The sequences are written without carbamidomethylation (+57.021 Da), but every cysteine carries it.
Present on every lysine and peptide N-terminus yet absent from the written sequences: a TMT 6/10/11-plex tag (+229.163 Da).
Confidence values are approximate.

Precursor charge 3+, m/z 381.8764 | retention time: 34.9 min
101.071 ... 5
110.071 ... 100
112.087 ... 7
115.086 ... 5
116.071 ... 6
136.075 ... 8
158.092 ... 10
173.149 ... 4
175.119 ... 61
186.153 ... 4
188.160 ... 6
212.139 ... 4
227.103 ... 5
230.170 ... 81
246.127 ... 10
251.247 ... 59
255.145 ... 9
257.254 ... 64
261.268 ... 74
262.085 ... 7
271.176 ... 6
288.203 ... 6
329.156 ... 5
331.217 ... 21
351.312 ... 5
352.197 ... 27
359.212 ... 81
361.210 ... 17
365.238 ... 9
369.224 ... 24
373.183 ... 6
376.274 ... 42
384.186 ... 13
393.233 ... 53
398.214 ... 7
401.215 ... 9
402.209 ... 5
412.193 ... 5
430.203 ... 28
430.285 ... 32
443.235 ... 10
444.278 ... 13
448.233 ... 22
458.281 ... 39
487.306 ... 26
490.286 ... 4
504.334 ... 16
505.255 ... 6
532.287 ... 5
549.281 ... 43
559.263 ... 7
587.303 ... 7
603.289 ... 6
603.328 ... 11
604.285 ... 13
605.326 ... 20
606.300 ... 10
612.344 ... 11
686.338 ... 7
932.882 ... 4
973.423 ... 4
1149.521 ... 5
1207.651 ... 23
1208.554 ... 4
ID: EVHTCLR - very strong, 99%
Elemental formula: C45[13C]4H83N14[15N]O14S; Precursor error: +0.4 ppm; Intensity explained: 41%; Backbone bonds with an ion: 6 of 6; From protein: BRO1 domain-containing protein (MGAL_10B054977, A0A8B6FYY2); Observed mass: 1142.607 Da
Peak assignments:
101.071 ... 5 [?]
110.071 ... 100 [imm H]
112.087 ... 7 [imm R-NH3]
115.086 ... 5 [?]
116.071 ... 6 [?]
136.075 ... 8 [?]
158.092 ... 10 [y1-NH3]
173.149 ... 4 [?]
175.119 ... 61 [y1]
186.153 ... 4 [?]
188.160 ... 6 [?]
212.139 ... 4 [?]
227.103 ... 5 [?]
230.170 ... 81 [whole tag]
246.127 ... 10 [?]
251.247 ... 59 [?]
255.145 ... 9 [?]
257.254 ... 64 [?]
261.268 ... 74 [?]
262.085 ... 7 [?]
271.176 ... 6 [y2-NH3]
288.203 ... 6 [y2]
329.156 ... 5 [?]
331.217 ... 21 [a1]
351.312 ... 5 [?]
352.197 ... 27 [?]
359.212 ... 81 [b1]
361.210 ... 17 [?]
365.238 ... 9 [?]
369.224 ... 24 [?]
373.183 ... 6 [?]
376.274 ... 42 [?]
384.186 ... 13 [?]
393.233 ... 53 [?]
398.214 ... 7 [?]
401.215 ... 9 [?]
402.209 ... 5 [?]
412.193 ... 5 [?]
430.203 ... 28 [?]
430.285 ... 32 [a2]
443.235 ... 10 [?]
444.278 ... 13 [?]
448.233 ... 22 [y3]
458.281 ... 39 [b2]
487.306 ... 26 [?]
490.286 ... 4 [?]
504.334 ... 16 [?]
505.255 ... 6 [?]
532.287 ... 5 [?]
549.281 ... 43 [y4]
559.263 ... 7 [?]
587.303 ... 7 [?]
603.289 ... 6 [?]
603.328 ... 11 [?]
604.285 ... 13 [?]
605.326 ... 20 [?]
606.300 ... 10 [?]
612.344 ... 11 [?]
686.338 ... 7 [y5]
932.882 ... 4 [?]
973.423 ... 4 [?]
1149.521 ... 5 [?]
1207.651 ... 23 [?]
1208.554 ... 4 [?]

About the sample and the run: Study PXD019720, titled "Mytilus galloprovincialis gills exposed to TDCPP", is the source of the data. The specimen is from Mytilus galloprovincialis. Gill proteins extracted in urea/thiourea/CHAPS, pooled (4 gills), acetone-precipitated, reduced, alkylated, trypsin-digested, TMT6plex-labelled, high-pH reversed-phase fractionated (8 fractions); nanoLC-MS/MS on an LTQ Orbitrap Elite. Sample conditions: run type: fraction series; material: gills; mixed conditions: control, solvent control (acetone) and TDCPP 10 µg/L at 7 and 28 days; extract: high pH reversed-phase peptide fraction; fraction: fraction 3. Cleaved with trypsin. Source instrument: LTQ Orbitrap Elite.